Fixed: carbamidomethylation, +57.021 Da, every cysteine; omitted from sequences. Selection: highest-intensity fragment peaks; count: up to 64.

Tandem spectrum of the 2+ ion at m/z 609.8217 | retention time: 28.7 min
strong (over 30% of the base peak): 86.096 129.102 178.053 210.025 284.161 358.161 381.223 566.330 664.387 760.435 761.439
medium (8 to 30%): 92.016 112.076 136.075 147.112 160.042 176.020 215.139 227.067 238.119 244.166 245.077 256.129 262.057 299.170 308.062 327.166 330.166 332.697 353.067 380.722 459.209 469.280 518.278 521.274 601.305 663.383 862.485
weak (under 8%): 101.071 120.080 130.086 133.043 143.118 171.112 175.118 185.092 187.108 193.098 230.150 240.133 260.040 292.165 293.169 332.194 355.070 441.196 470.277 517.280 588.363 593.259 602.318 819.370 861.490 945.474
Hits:
1) [Formyl]-SEITPPPPQPK, 0.70
2) S[Formyl]EITPPPPQPK, 0.20
The peaks do not settle the modification site.
Protein match: Lipoamide acyltransferase component of branched-chain alpha-keto acid dehydrogenase complex, mitochondrial (Dbt, P53395)
Species: Mus musculus
Neutral mass: 1217.629 Da
Fragment assignments (top candidate): {"y1": 147.112, "y2": 244.166, "y4": 469.280, "y5": 566.330, "y6": 663.383, "y6++": 332.194, "y7": 760.435, "y7++": 380.722, "y8": 861.490, "b2": 245.077, "b3": 358.161, "b4": 459.209, "y1-H2O": 129.102, "y1-NH3": 130.086, "b2-H2O": 227.067, "b4-H2O": 441.196, "a3": 330.166, "precursor-NH3++": 601.305, "int PPP": 292.165, "int PPPPQ": 517.280, "imm(L/I)": 86.096, "imm(Q)": 101.071}

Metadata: Material from Mus musculus was analysed. For digestion, trypsin was used. Fragmentation was carried out by HCD, with Orbitrap Eclipse as the instrument.